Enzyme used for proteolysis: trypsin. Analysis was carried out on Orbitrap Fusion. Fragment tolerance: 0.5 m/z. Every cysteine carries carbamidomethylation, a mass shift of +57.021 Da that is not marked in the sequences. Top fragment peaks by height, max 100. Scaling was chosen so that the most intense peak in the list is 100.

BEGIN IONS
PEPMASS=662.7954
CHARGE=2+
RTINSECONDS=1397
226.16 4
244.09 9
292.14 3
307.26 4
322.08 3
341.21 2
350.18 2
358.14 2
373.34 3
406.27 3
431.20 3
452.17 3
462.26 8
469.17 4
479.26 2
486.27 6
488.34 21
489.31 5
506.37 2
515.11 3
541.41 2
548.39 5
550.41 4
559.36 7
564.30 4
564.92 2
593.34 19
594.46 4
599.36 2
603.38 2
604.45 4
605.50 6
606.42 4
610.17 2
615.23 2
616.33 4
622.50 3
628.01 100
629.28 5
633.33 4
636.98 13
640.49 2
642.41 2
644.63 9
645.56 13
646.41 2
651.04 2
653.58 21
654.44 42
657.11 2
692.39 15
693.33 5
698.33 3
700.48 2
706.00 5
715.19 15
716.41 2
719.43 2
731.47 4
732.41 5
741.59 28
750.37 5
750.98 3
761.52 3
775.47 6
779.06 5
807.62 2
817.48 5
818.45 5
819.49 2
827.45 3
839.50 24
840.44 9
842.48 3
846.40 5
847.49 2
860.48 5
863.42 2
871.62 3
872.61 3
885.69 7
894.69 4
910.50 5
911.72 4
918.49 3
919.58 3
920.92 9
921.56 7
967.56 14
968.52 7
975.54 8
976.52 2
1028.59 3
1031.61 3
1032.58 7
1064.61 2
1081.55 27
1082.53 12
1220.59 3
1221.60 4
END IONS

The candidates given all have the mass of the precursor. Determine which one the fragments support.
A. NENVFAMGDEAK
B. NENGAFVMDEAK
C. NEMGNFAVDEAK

It is B, NENGAFVMDEAK. Series b and y, matched ions: 9 for A, 15 for B and 8 for C.

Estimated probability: 0.99
Ion assignments:
- b2-H2O, 226.16
- b2, 244.09
- b3-NH3, 341.21
- b3, 358.14
- y4, 462.26
- b5-NH3, 469.17
- b5, 486.27
- y5, 593.34
- y5 iso1, 594.46
- b6-H2O, 615.23
- b6-NH3, 616.33
- b6, 633.33
- y6, 692.39
- y6 iso1, 693.33
- b7, 732.41
- y7, 839.50
- y7 iso1, 840.44
- b8-NH3, 846.40
- b8-NH3 iso1, 847.49
- b8, 863.42
- y8, 910.50
- y9, 967.56
- y9 iso1, 968.52
- y10, 1081.55
- y10 iso1, 1082.53